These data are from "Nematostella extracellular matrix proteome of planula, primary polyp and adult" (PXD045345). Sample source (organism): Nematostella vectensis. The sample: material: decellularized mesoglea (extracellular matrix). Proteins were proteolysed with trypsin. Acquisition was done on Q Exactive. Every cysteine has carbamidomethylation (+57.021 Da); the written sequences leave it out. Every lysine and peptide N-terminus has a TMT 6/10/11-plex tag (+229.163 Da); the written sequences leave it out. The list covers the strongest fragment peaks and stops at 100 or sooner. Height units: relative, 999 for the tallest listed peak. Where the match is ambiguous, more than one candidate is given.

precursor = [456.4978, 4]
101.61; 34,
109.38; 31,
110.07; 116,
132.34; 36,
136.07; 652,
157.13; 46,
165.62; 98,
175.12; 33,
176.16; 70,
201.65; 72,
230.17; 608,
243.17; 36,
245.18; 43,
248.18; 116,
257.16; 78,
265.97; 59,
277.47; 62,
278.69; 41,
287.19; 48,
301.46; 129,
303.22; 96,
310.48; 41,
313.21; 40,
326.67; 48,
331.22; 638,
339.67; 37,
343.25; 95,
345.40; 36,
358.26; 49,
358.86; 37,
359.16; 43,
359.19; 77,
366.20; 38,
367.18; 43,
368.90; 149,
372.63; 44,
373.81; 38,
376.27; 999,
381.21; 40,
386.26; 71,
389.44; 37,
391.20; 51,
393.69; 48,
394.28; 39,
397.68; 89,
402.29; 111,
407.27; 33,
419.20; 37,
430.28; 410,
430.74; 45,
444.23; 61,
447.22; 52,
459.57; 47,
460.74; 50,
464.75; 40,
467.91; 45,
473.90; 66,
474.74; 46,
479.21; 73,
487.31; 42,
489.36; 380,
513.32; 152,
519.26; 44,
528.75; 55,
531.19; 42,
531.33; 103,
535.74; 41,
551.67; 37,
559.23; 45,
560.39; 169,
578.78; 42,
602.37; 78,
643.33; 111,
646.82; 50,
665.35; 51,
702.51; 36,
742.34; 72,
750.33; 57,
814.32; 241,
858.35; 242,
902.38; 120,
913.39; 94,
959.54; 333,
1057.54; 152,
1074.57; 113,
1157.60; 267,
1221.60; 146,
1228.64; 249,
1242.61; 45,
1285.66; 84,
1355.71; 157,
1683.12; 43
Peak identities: none
Candidate peptides: not identified
Observed mass: 1821.962 Da